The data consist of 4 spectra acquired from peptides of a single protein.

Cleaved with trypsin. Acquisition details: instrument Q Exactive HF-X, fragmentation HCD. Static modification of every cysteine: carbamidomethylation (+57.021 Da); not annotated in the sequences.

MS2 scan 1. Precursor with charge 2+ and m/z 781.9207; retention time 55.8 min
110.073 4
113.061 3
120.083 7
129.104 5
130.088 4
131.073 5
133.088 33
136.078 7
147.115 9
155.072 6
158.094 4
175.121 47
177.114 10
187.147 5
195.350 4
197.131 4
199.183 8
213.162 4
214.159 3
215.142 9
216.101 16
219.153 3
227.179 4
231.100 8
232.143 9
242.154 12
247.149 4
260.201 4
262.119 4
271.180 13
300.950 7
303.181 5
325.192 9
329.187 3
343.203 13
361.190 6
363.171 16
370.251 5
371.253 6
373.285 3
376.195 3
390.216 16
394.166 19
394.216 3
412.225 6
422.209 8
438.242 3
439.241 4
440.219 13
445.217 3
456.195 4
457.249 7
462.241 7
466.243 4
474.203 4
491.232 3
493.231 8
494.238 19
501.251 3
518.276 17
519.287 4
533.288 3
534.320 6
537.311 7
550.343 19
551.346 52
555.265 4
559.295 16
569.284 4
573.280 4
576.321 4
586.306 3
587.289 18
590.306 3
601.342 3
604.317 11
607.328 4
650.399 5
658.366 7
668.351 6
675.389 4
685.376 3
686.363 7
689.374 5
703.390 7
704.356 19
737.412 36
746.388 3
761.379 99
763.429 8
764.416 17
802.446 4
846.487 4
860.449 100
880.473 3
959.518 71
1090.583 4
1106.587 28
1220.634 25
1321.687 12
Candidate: AGITNFVVGWQSAGR (99%)
Fragment annotation:
- 120.083: imm(F)
- 158.094: y1-NH3+
- 175.121: y1+
- 187.147: int. IT-CO
- 197.131: int. IT-H2O
- 214.159: a3+
- 215.142: int. IT
- 216.101: int. TN
- 219.153: int. FV-CO
- 232.143: y2+
- 242.154: b3+
- 247.149: int. FV
- 303.181: y3+
- 325.192: b4-H2O+
- 329.187: int. ITN
- 343.203: b4+
- 361.190: int. NFV
- 363.171: int. TNF
- 390.216: y4+
- 439.241: b5-H2O+
- 440.219: b5-NH3+
- 457.249: b5+
- 462.241: int. TNFV
- 501.251: y5-NH3+
- 518.276: y5+
- 576.321: a6+
- 586.306: b6-H2O+
- 587.289: b6-NH3+
- 604.317: b6+
- 675.389: a7+
- 685.376: b7-H2O+
- 686.363: b7-NH3+
- 703.390: b7+
- 704.356: y6+
- 761.379: y7+
- 860.449: y8+
- 959.518: y9+
- 1106.587: y10+
- 1220.634: y11+
- 1321.687: y12+

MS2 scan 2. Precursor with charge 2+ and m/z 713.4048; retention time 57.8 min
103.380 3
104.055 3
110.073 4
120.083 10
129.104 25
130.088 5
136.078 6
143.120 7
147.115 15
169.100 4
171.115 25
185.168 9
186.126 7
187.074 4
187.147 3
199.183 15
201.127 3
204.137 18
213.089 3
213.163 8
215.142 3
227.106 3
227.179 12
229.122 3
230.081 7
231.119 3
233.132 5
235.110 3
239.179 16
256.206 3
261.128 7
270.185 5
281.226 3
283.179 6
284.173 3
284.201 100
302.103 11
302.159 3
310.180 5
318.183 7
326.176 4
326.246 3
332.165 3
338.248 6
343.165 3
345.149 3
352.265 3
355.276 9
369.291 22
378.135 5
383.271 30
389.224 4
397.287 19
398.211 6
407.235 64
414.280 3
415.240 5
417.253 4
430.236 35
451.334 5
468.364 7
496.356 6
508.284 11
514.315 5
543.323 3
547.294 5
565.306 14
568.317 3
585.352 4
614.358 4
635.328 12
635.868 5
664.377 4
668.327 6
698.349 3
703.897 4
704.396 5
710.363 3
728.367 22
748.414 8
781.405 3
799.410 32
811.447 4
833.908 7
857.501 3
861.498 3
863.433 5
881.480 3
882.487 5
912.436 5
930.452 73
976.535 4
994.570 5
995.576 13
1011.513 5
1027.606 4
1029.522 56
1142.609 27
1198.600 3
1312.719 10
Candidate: IGLLVMAYGTPYK (99%)
Fragment annotation:
- 104.055: imm(M)
- 129.104: y1-H2O+
- 130.088: y1-NH3+
- 136.078: imm(Y)
- 143.120: a2+
- 147.115: y1+
- 171.115: b2+
- 185.168: int. LV-CO
- 199.183: int. LL-CO
- 213.163: int. LV
- 227.179: int. LL
- 231.119: int. VM
- 233.132: int. PY-CO
- 235.110: int. AY
- 256.206: a3+
- 261.128: int. PY
- 284.201: b3+
- 302.159: int. VMA
- 310.180: y2+
- 326.246: int. LLV
- 369.291: a4+
- 383.271: int. GLLV
- 389.224: y3-H2O+
- 397.287: b4+
- 407.235: y3+
- 415.240: int. LVMA
- 468.364: a5+
- 496.356: b5+
- 508.284: y4+
- 547.294: y5-H2O+
- 565.306: y5+
- 704.396: parent-H2O++
- 710.363: y6-H2O+
- 728.367: y6+
- 781.405: y7-H2O+
- 799.410: y7+
- 861.498: b8+
- 912.436: y8-H2O+
- 930.452: y8+
- 1011.513: y9-H2O+
- 1029.522: y9+
- 1142.609: y10+
- 1312.719: y12+

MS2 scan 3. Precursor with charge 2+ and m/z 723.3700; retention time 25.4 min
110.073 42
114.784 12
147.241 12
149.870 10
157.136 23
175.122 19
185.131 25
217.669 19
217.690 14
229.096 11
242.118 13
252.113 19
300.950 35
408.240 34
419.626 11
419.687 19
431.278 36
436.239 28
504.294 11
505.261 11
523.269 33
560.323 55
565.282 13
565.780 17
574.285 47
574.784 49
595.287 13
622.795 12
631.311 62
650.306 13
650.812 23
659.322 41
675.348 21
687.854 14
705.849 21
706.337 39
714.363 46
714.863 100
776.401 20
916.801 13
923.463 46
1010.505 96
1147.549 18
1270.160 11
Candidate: ALNHSFTDEQRK (99%)
Fragment annotation:
- 110.073: imm(H)
- 157.136: a2+
- 185.131: b2+
- 252.113: int. NH
- 408.240: a4+
- 431.278: y3+
- 436.239: b4+
- 505.261: b5-H2O+
- 523.269: b5+
- 560.323: y4+
- 565.282: y9-H2O++
- 565.780: y9-H2O++ isotope
- 574.285: y9++
- 574.784: y9++ isotope
- 622.795: y10-NH3++
- 631.311: y10++
- 675.348: y5+
- 687.854: y11++
- 714.363: parent-H2O++
- 714.863: parent-NH3++
- 776.401: y6+
- 923.463: y7+
- 1010.505: y8+

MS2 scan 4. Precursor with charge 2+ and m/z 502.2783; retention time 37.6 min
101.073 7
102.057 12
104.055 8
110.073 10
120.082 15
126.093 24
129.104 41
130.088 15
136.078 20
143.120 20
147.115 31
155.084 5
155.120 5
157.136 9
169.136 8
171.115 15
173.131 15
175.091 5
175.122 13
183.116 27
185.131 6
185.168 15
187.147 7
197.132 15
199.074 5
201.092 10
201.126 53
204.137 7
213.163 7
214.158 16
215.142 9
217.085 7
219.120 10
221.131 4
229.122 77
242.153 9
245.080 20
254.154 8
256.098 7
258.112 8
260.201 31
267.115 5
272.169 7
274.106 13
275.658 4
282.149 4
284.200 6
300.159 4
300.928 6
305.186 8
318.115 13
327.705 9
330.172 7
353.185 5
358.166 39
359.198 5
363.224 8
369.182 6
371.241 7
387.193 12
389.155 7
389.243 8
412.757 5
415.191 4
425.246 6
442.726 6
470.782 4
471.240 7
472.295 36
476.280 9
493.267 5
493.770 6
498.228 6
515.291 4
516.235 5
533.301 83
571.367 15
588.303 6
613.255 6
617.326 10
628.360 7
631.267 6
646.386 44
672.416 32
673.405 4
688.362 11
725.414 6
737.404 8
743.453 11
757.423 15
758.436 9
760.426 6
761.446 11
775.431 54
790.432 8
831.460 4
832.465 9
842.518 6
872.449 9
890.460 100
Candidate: IDEIGSEIK (99%)
Fragment annotation:
- 102.057: imm(E)
- 129.104: y1-H2O+
- 130.088: y1-NH3+
- 143.120: int. IG-CO
- 147.115: y1+
- 171.115: int. IG
- 199.074: int. SE-H2O
- 201.126: a2+
- 217.085: int. SE
- 229.122: b2+
- 245.080: int. DE
- 256.098: int. GSE-H2O
- 260.201: y2+
- 274.106: int. GSE
- 282.149: int. EIG-H2O
- 300.159: int. EIG
- 330.172: a3+
- 358.166: b3+
- 387.193: int. EIGS
- 389.243: y3+
- 415.191: int. DEIG
- 476.280: y4+
- 493.267: parent-H2O++
- 515.291: y5-H2O+
- 533.301: y5+
- 646.386: y6+
- 757.423: y7-H2O+
- 775.431: y7+
- 872.449: y8-H2O+
- 890.460: y8+

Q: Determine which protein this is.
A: Coproporphyrin III ferrochelatase (hemH, A0A2X0R689, Brochothrix thermosphacta).

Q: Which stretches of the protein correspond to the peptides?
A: IGLLVMAYGTPYK (4-16), IDEIGSEIK (131-139), ALNHSFTDEQRK (162-173), AGITNFVVGWQSAGR (210-224).

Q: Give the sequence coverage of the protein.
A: They account for 49 of the protein's 310 residues (16%).